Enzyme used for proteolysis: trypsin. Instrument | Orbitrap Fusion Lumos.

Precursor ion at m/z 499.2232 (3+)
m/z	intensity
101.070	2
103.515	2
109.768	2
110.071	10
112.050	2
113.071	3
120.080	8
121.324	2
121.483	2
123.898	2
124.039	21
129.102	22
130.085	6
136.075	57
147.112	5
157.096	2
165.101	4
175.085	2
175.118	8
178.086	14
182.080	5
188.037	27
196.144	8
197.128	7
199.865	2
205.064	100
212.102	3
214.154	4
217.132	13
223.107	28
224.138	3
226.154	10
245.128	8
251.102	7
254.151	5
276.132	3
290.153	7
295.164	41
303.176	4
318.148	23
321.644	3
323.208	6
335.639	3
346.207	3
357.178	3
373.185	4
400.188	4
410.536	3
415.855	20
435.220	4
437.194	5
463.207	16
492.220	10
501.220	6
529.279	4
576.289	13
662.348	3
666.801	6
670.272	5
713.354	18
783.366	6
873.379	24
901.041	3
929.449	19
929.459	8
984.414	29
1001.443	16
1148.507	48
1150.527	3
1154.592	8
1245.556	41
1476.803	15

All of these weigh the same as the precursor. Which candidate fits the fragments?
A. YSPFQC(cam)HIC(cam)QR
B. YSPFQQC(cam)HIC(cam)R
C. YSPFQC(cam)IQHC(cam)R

Best fit: A
Matching b and y ions: 14 for A, 9 for B and 11 for C.

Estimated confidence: confident, 99%
Fragment assignments:
101.07  immonium Q
110.07  immonium H
120.08  immonium F
136.08  immonium Y
175.12  y1
217.13  int PF-28
223.11  a2
245.13  int PF
251.10  b2
276.13  int FQ
303.18  y2
357.18  y5^2
373.19  int PFQ
415.86  y9^3
437.19  y6^2
463.21  y3
501.22  y7^2
576.29  y4
666.80  y10^2
670.27  int PFQC(cam)H
713.35  y5
873.38  y6
984.41  y7-17
1001.44  y7
1148.51  y8
1245.56  y9